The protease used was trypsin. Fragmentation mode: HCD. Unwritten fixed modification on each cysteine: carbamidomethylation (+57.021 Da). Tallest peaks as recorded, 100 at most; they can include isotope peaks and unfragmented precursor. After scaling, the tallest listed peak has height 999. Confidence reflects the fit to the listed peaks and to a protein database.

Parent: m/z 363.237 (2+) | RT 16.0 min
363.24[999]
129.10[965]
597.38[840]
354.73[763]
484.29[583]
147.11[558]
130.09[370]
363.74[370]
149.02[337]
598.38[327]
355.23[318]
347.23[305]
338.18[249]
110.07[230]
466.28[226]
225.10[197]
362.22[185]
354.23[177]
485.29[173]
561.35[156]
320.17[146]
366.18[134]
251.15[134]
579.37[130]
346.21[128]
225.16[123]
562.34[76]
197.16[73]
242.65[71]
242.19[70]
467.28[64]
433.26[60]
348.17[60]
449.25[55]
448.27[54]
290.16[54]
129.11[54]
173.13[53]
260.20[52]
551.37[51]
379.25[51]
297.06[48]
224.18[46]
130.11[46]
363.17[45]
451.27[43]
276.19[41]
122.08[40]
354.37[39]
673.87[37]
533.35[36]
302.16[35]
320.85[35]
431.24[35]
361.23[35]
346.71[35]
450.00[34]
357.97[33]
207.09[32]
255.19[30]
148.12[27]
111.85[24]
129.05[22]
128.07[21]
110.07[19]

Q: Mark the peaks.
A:
  147.11 y1 +K
  260.20 y2 +I
  347.23 y3 +S
  484.29 y4 +H
  242.65 y4++
  597.38 y5 +L
  242.19 b2 +KL
  379.25 b3 +H
  466.28 b4 +S
  579.37 b5 +I
  129.10 y1-H2O
  130.09 y1-NH3
  224.18 b2-H2O
  225.16 b2-NH3
  361.23 b3-H2O
  448.27 b4-H2O
  449.25 b4-NH3
  561.35 b5-H2O
  562.34 b5-NH3
  551.37 a5
  354.23 p-H2O++
  354.73 p-NH3++
  363.24 p++
  207.09 HS-H2O internal
  225.10 HS internal
  251.15 LH internal
  320.17 LHS-H2O internal
  338.18 LHS internal
  451.27 LHSI internal
  110.07 immonium H
  130.11 y1-H2O isotope
  148.12 y1 isotope
  355.23 p-NH3++ isotope
  363.74 p++ isotope
  467.28 b4 isotope
  485.29 y4 isotope
  598.38 y5 isotope

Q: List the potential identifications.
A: KLHSIK
Match probability: 0.95
Also possible: none

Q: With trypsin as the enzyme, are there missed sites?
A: 1, after K1.

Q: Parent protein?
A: Leucine carboxyl methyltransferase 1 (LCMT1, Q9UIC8), residues 130 to 135; the same sequence is also encoded elsewhere (other genes: 1).

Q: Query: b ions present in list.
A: b2, b3, b4 and b5.

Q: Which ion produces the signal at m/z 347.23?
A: The ion y3 gives the peak at m/z 347.23; it corresponds to the last 3 residues (SIK), charge 1+.